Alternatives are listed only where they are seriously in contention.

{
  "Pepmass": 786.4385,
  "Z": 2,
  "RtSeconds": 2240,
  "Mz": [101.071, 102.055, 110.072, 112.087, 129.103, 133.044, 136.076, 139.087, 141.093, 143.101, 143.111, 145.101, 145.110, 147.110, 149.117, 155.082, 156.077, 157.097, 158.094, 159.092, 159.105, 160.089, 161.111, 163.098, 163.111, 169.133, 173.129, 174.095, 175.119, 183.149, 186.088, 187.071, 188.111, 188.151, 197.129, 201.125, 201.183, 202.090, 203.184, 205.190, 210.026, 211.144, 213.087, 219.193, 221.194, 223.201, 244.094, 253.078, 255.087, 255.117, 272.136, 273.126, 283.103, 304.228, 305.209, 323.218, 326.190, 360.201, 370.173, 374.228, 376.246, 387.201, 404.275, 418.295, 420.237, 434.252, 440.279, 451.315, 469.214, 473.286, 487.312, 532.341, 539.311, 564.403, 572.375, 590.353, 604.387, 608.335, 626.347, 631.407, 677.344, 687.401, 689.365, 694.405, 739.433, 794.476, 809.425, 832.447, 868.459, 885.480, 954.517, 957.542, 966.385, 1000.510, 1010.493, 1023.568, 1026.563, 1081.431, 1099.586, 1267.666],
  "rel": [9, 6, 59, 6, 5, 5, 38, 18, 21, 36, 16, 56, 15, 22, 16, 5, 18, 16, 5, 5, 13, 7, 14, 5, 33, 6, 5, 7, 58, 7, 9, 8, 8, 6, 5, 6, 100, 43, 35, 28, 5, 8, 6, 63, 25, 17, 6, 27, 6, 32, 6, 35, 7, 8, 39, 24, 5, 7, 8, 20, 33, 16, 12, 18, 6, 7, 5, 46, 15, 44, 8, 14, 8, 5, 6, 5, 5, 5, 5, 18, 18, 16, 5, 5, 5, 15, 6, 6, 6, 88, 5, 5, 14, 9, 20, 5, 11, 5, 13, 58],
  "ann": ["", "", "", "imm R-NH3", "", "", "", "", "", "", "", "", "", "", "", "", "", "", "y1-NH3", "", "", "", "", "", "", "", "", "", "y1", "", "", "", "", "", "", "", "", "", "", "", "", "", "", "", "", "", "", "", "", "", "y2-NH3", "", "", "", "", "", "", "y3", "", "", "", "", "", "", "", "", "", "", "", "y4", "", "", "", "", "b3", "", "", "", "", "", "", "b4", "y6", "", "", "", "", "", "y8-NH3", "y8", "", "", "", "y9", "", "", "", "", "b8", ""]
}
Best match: (+304.21)-PAVDPVTDLANR (confident)
PTMs: an iTRAQ 8-plex tag on the N-terminus; Chemical formula: C61[13C]7H114N19[15N]O22; Monoisotopic mass: 1570.8622 Da; Error: +0.2 ppm; Matched intensity: 16%; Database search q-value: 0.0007; Neutral mass: 1570.862 Da

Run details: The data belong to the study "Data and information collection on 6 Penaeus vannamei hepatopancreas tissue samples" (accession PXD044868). Sample species: Penaeus vannamei. Conditions of this sample: material: hepatopancreas; treatment: white spot syndrome virus infection; time: 12 h post infection. Enzyme used for proteolysis: trypsin. Mass spectrometer: Q Exactive HF.